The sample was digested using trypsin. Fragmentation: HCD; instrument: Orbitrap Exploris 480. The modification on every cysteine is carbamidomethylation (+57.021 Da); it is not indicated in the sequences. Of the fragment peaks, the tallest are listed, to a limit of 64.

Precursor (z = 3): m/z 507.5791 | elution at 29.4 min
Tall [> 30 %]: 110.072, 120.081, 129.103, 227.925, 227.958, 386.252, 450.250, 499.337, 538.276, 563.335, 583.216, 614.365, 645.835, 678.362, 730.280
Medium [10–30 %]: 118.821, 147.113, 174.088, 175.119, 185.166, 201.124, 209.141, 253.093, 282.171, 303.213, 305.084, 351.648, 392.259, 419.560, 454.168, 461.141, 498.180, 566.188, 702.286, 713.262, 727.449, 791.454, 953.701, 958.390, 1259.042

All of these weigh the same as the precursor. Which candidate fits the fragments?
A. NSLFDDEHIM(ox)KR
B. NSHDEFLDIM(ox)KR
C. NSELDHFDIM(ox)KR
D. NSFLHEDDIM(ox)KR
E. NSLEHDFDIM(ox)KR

B, peptide NSHDEFLDIM(ox)KR. Matching the b and y ions to the spectrum gives 6 for A, 10 for B, 7 for C, 7 for D and 7 for E.

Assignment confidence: 0.99
Annotated peaks:
- 110.072: immonium H
- 120.081: immonium F
- 174.088: a2
- 175.119: y1
- 253.093: HD internal
- 282.171: y4^2
- 303.213: y2
- 386.252: y3-CH4SO
- 450.250: y3
- 454.168: b4
- 499.337: y4-CH4SO
- 563.335: y4
- 566.188: b5-NH3
- 583.216: b5
- 614.365: y5-CH4SO
- 678.362: y5
- 702.286: a6
- 727.449: y6-CH4SO
- 730.280: b6
- 958.390: b8